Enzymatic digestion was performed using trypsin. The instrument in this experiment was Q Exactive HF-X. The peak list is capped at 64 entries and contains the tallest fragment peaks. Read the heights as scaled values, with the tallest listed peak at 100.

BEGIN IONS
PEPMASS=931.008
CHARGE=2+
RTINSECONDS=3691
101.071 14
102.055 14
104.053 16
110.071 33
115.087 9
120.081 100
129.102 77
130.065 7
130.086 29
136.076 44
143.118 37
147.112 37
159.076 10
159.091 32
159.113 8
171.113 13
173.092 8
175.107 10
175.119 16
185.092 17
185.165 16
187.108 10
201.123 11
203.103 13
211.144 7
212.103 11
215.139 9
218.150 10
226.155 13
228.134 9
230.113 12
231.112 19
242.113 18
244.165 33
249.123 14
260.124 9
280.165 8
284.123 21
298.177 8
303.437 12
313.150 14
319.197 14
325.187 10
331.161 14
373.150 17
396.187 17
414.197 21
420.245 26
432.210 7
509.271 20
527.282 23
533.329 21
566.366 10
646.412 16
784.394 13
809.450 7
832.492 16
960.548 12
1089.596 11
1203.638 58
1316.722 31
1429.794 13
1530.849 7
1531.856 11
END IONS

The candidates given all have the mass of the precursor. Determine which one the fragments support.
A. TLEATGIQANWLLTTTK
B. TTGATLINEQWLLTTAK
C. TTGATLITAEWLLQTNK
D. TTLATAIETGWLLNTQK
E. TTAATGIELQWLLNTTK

Option B. Matched b and y ions stand at 2 for A, 17 for B, 9 for C, 2 for D and 2 for E.

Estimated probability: 99%
Assignments: imm. Q at 101.071 | imm. E at 102.055 | y1-H2O at 129.102 | y1-NH3 at 130.086 | y1 at 147.112 | int. TG at 159.076 | imm. W at 159.091 | int. AT at 173.092 | a2 at 175.107 | b2-H2O at 185.092 | y2-NH3 at 201.123 | b2 at 203.103 | int. TGA-H2O at 212.103 | int. TL at 215.139 | y2 at 218.150 | int. IN at 228.134 | int. TGA at 230.113 | b3-H2O at 242.113 | b3 at 260.124 | b4-H2O at 313.150 | y3 at 319.197 | b4 at 331.161 | b5-H2O at 414.197 | y4 at 420.245 | b5 at 432.210 | b6-H2O at 527.282 | y5 at 533.329 | y6 at 646.412 | y7 at 832.492 | y8 at 960.548 | y9 at 1089.596 | y10 at 1203.638 | y11 at 1316.722 | y12 at 1429.794 | y13 at 1530.849 | y13 13C at 1531.856